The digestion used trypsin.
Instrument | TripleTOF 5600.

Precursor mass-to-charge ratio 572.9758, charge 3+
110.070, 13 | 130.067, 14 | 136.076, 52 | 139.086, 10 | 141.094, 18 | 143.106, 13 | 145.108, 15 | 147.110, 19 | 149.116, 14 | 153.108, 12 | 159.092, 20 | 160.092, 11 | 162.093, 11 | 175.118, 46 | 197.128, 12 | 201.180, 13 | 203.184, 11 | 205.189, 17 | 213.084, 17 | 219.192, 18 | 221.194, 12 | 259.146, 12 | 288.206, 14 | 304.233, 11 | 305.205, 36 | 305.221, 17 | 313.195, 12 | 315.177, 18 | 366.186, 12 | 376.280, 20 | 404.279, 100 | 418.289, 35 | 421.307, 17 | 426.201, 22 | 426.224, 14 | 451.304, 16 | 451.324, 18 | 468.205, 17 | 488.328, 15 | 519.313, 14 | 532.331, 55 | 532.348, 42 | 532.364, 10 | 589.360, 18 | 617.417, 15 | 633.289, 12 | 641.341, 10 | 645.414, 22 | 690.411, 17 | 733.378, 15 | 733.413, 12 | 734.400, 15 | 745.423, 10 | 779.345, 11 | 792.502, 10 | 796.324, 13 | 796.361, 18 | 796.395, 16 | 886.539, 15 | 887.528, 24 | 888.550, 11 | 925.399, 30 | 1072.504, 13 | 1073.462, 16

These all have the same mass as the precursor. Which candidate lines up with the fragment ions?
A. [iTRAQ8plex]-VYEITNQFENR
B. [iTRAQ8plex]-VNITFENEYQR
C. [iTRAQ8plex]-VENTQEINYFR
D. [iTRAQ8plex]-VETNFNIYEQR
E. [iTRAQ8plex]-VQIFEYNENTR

Choose E, [iTRAQ8plex]-VQIFEYNENTR. b and y ions that find a matching peak: 2 for A, 2 for B, 2 for C, 2 for D and 8 for E.

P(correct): 0.90
Peak identities: [(175.118, "y1"), (633.289, "y5"), (796.361, "y6"), (925.399, "y7"), (404.279, "b1"), (532.348, "b2"), (645.414, "b3"), (792.502, "b4"), (779.345, "y6-NH3"), (376.280, "a1"), (617.417, "a3"), (136.076, "imm. Y")]